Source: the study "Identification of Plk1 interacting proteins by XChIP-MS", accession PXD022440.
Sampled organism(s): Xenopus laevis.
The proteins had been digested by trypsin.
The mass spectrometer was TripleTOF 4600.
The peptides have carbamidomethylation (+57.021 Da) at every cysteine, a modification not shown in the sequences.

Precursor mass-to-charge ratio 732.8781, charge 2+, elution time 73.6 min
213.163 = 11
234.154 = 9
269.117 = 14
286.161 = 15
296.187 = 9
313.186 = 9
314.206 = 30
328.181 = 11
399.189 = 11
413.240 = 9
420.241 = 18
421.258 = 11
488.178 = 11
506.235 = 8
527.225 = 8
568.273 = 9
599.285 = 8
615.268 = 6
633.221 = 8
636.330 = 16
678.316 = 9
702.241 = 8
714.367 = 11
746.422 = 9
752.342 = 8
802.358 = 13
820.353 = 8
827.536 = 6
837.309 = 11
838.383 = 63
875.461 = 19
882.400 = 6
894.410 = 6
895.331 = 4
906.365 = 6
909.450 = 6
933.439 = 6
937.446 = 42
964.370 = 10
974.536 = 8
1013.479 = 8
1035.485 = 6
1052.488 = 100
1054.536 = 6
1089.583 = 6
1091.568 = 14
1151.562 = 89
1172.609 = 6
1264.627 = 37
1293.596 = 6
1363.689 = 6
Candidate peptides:
- TVIVDVSDSESVSK - near certain, 99%
Modified residues: none
Molecular formula: C61H105N15O26
Calculated mass: 1463.7355 Da
Precursor error: +4.2 ppm
Intensity explained: 53%
Bonds covered: 8 of 13
Protein's organism: Xenopus laevis
Residues whose order the peaks leave open: S7-D8, S9-E10, S11-K14
Peak assignments:
m/z 420.24: y4
m/z 636.33: y6
m/z 838.38: y8
m/z 937.45: y9
m/z 1052.49: y10
m/z 1151.56: y11
m/z 1264.63: y12
m/z 1363.69: y13
m/z 314.21: b3
m/z 820.35: y8-H2O